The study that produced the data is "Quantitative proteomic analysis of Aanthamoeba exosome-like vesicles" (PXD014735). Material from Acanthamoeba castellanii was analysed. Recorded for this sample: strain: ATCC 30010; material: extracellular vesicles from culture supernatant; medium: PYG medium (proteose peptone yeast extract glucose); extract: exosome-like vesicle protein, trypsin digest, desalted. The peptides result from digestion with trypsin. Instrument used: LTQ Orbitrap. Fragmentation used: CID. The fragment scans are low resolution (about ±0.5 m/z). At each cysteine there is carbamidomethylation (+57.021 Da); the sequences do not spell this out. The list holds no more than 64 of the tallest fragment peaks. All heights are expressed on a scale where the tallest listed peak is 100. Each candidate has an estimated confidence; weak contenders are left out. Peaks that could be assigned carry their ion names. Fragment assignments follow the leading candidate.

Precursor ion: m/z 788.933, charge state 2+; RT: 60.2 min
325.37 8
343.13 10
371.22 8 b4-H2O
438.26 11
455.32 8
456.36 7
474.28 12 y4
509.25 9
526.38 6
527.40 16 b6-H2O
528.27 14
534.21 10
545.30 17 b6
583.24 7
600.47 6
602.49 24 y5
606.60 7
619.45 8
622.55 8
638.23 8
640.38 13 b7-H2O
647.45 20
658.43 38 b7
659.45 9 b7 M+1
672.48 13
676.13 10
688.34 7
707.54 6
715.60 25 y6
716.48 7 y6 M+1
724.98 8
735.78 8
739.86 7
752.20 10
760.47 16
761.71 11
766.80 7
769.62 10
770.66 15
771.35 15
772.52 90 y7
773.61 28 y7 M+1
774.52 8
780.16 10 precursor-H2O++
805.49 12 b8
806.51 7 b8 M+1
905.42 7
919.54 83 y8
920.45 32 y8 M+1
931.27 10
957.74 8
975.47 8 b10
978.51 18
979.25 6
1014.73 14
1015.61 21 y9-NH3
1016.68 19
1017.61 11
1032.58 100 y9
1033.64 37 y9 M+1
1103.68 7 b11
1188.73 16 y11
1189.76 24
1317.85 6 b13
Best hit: SDSVGVIFGIQDVLK
Match probability: 99%
PTMs: none | Formula: C71H117N17O23 | Calculated monoisotopic mass: 1575.8508 Da | Taxon: Acanthamoeba castellanii | Measured neutral mass: 1575.851 Da